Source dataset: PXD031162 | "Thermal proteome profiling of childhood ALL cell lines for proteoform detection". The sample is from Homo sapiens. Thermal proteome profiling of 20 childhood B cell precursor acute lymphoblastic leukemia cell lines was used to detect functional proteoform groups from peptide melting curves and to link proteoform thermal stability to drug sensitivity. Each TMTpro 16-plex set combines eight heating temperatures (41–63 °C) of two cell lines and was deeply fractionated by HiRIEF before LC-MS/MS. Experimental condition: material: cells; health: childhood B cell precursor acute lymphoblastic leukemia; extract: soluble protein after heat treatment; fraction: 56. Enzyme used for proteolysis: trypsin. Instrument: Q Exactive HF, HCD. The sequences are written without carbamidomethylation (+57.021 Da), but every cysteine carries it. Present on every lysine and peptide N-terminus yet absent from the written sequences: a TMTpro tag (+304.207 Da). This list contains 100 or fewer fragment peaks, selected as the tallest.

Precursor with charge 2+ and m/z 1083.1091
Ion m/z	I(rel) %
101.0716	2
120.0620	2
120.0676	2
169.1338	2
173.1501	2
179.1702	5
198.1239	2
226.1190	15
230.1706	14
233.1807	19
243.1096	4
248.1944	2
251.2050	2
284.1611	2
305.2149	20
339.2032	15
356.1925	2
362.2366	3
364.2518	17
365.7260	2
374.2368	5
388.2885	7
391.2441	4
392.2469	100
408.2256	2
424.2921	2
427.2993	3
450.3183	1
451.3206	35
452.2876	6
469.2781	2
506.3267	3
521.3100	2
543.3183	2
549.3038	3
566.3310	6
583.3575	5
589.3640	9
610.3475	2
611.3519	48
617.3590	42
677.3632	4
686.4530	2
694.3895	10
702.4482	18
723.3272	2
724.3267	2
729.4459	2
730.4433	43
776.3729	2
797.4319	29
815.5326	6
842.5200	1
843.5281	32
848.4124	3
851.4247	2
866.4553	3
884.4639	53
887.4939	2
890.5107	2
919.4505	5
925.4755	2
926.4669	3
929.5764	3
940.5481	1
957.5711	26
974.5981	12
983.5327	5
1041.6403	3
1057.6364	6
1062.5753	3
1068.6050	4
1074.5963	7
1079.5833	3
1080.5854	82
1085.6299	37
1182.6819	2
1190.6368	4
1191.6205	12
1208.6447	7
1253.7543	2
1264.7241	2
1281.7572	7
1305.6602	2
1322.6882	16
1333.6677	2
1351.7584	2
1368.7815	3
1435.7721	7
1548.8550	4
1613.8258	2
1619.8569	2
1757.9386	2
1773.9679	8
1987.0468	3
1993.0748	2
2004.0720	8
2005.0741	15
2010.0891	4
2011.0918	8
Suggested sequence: SPQLLNQPVSWCK (prob. 0.99)
Mods: only the fixed ones
Monoisotopic mass: 2164.1960 Da
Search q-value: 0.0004
From protein: DNA polymerase alpha catalytic subunit (POLA1, P09884)
Location: 503-515
Taxon: Homo sapiens
Fragment annotation:
392.2469	b1
1080.5854	y6
884.4639	y4
611.3519	y2
730.4433	b4
617.3590	b3
1085.6299	b7
451.3206	y1
843.5281	b5
797.4319	y3
957.5711	b6
305.2149	whole tag
702.4482	a4
364.2518	a1
1322.6882	y8
226.1190	int PQ
339.2032	int PQL
1191.6205	y7-NH3
694.3895	int PQLLNQ
589.3640	a3
1773.9679	y12
1208.6447	y7
1074.5963	precursor-NH3^2
1281.7572	b9
1435.7721	y9
815.5326	a5
1057.6364	a7
452.2876	int PQLL
566.3310	int PQLLN
983.5327	y5
1068.6050	b7-NH3
1190.6368	y7-H2O
243.1096	int NQ
1548.8550	y10
929.5764	a6
1368.7815	b10
1062.5753	y6-H2O
866.4553	y4-H2O
284.1611	int PVS
1264.7241	b9-NH3
101.0716	Q immonium
1305.6602	y8-NH3
887.4939	y12^2
198.1239	int PQ-CO
1253.7543	a9
356.1925	int LNQ
469.2781	int QLLN
1182.6819	b8
1351.7584	b10-NH3
940.5481	b6-NH3